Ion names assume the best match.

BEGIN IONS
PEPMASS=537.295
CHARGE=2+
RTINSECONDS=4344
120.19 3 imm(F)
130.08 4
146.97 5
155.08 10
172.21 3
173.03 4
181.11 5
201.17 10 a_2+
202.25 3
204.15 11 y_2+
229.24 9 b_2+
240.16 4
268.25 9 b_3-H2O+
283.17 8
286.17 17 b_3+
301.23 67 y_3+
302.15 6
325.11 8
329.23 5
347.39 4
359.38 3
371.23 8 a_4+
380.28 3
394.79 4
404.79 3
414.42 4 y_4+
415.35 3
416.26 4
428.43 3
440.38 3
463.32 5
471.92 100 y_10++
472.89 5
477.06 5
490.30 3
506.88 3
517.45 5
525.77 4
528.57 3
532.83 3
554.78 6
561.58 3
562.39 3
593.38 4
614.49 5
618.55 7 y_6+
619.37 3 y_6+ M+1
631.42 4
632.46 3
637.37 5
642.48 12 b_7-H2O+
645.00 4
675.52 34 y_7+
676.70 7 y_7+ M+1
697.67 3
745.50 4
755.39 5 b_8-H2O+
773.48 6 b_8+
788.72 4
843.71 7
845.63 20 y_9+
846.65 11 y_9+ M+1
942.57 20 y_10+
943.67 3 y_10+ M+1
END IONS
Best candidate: MPGLGGFLPGK, 99%
Calculated mass: 1072.5739 Da
Explained intensity: 67%
Cleavages seen: 8 of 10
Organism: Methylorubrum extorquens
Precursor neutral mass: 1072.575 Da
Residues the ladder does not order: G6-F7, G10-K11

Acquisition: This one is from Methylorubrum extorquens PA1. Recorded for this sample: strain: PA1; material: bacterial cells. Digestion of the proteins employed trypsin. Acquisition: HCD on Orbitrap Fusion. Fragments were measured at unit resolution, so match them within 0.5 m/z.